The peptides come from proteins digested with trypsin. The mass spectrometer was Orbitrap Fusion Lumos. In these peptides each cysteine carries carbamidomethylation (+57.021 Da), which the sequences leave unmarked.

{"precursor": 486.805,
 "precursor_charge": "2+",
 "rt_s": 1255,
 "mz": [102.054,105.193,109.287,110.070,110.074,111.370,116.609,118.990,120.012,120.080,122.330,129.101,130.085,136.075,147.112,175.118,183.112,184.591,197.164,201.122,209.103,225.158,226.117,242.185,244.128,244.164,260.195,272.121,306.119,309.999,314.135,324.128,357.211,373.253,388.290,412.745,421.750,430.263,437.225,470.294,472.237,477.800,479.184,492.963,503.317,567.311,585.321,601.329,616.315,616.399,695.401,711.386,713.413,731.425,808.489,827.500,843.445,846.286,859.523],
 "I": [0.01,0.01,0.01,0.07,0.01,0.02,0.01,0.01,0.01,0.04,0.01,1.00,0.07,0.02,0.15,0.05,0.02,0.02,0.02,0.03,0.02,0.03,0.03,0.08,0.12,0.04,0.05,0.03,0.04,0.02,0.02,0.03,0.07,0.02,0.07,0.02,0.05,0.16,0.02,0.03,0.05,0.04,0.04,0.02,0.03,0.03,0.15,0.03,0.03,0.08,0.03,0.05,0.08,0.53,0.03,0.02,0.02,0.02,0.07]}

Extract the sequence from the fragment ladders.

The precursor at m/z 486.805 with charge 2+ has a neutral mass of 971.595 Da.

Series: y; read from: C-terminus; start: water plus a proton (19.018):
y1 147.112: +128.094 = K
y2 260.195: +113.083 = L/I
y3 388.290: +128.095 = K
y4 503.317: +115.027 = D
y5 616.399: +113.082 = L/I
y6 731.425: +115.026 = D
y7 859.523: +128.098 = K
Last y -> MH+ (whole peptide): 113.08 = L/I

b series read N-terminus first; origin at a proton (1.007):
b2 242.185: +241.178 = a gap that could be K + L/I
b3 357.211: +115.026 = D
b4 470.294: +113.083 = L/I
b5 585.321: +115.027 = D
b6 713.413: +128.092 = K
Mass difference, last b ion to MH+ minus H2O: 241.18 = a gap that could be K + L/I

The spectrum is assigned to LKDLDKIK, calculated mass 971.602 Da. Note that the steps do not separate L from I.

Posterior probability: 0.99
Ions assigned: 129.101 -> y1-H2O, 130.085 -> y1-NH3, 147.112 -> y1, 225.158 -> b2-NH3, 242.185 -> b2, 244.128 -> internal-KD, 260.195 -> y2, 357.211 -> b3, 388.290 -> y3, 421.750 -> y7-NH3²⁺, 430.263 -> y7²⁺, 470.294 -> b4, 472.237 -> internal-KDLD, 477.800 -> precursor-H2O²⁺, 503.317 -> y4, 567.311 -> b5-H2O, 585.321 -> b5, 616.399 -> y5, 695.401 -> b6-H2O, 713.413 -> b6, 731.425 -> y6, 808.489 -> b7-H2O, 859.523 -> y7